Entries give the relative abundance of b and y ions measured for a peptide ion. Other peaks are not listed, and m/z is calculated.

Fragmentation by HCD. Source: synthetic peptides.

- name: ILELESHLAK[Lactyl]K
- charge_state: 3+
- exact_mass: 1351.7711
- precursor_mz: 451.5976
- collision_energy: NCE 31
MZ, Relative, assignment
147.113, 78.6, y1
227.175, 27.5, b2
334.708, 1.8, y5++
347.229, 5.4, y2
378.224, 20.8, y6++
418.266, 5.7, y3
442.745, 17.8, y7++
499.287, 100.0, y8++
503.782, 3.2, b9++
531.350, 20.7, y4
563.809, 24.6, y9++
620.351, 30.9, y10++
668.409, 3.1, y5
755.441, 49.6, y6
884.484, 32.6, y7
997.568, 9.8, y8
1126.610, 0.6, y9
//

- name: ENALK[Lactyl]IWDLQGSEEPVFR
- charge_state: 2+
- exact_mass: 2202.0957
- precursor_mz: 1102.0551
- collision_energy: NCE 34
MZ, Relative, assignment
175.119, 42.4, y1
244.093, 13.2, b2
315.130, 38.3, b3
428.214, 8.1, b4
518.309, 38.5, y4
628.330, 19.3, b5
647.351, 12.8, y5
741.414, 14.0, b6
920.447, 45.5, y8
1048.506, 29.0, y9
1161.590, 43.4, y10
1276.617, 48.9, y11
1462.696, 100.0, y12
1575.780, 62.0, y13
1775.896, 25.4, y14
//

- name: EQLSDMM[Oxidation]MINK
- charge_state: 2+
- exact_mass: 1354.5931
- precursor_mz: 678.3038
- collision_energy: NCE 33
MZ, Relative, assignment
147.113, 44.3, y1
258.108, 71.2, b2
261.156, 100.0, y2
371.193, 7.9, b3
374.240, 36.0, y3
505.280, 28.4, y4
652.316, 23.9, y5
783.356, 29.8, y6
898.383, 31.6, y7
985.415, 66.9, y8
1098.499, 31.7, y9
//

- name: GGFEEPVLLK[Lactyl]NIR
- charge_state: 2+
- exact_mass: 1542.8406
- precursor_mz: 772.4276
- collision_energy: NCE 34
MZ, Relative, assignment
115.050, 0.5, b2
175.119, 12.4, y1
262.119, 10.9, b3
288.203, 5.1, y2
391.161, 5.6, b4
402.246, 5.7, y3
414.769, 1.1, y6++
512.829, 4.7, y8++
520.204, 2.4, b5
602.362, 12.6, y4
617.257, 0.9, b6
715.446, 15.3, y5
828.530, 23.0, y6
927.599, 7.3, y7
1024.651, 100.0, y8
1153.694, 15.1, y9
1282.737, 4.5, y10
//

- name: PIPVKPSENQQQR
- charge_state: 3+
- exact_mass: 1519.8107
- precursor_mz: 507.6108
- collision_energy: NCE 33
MZ, Relative, assignment
175.119, 10.7, y1
211.144, 13.9, b2
431.236, 3.9, y3
493.736, 7.9, y8++
557.784, 25.9, y9++
655.844, 17.8, y11++
673.338, 5.5, y5
889.412, 7.2, y7
986.465, 100.0, y8
1114.560, 9.4, y9
//

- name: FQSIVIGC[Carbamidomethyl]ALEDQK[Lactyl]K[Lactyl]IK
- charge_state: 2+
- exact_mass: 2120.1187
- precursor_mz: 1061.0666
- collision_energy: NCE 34
MZ, Relative, assignment
147.113, 17.6, y1
276.134, 100.0, b2
363.166, 48.4, b3
460.313, 29.6, y3
476.250, 12.5, b4
575.319, 11.6, b5
660.429, 22.9, y4
788.488, 32.0, y5
903.515, 28.0, y6
1032.557, 21.3, y7
1089.576, 21.3, b10
1145.641, 20.3, y8
1216.678, 13.6, y9
1433.730, 14.3, y11
//

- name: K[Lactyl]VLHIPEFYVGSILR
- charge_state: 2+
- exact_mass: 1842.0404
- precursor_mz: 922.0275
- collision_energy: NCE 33
MZ, Relative, assignment
175.119, 7.7, y1
288.203, 1.1, y2
300.192, 10.0, b2
413.276, 10.5, b3
545.341, 1.5, y5
550.335, 28.3, b4
590.822, 1.1, y10++
644.409, 1.0, y6
663.419, 8.9, b5
807.472, 2.0, y7
954.541, 5.8, y8
1083.583, 2.7, y9
1180.636, 100.0, y10
1293.720, 18.3, y11
1430.779, 8.2, y12
1543.863, 4.1, y13
//

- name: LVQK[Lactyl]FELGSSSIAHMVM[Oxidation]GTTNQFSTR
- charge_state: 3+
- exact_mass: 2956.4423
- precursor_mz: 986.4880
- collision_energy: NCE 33
MZ, Relative, assignment
175.119, 79.4, y1
213.160, 62.1, b2
341.218, 71.8, b3
510.267, 46.9, y4
541.334, 45.6, b4
752.369, 54.3, y6
763.348, 43.0, y13++
817.445, 31.8, b6
853.416, 45.9, y7
954.464, 32.7, y8
1011.485, 100.0, y9
1014.467, 76.6, y19++
1135.531, 48.4, y21++
1158.521, 43.5, y10
1257.589, 37.7, y11
1309.123, 52.7, y23++
1388.630, 72.9, y12
1596.726, 32.6, y14
//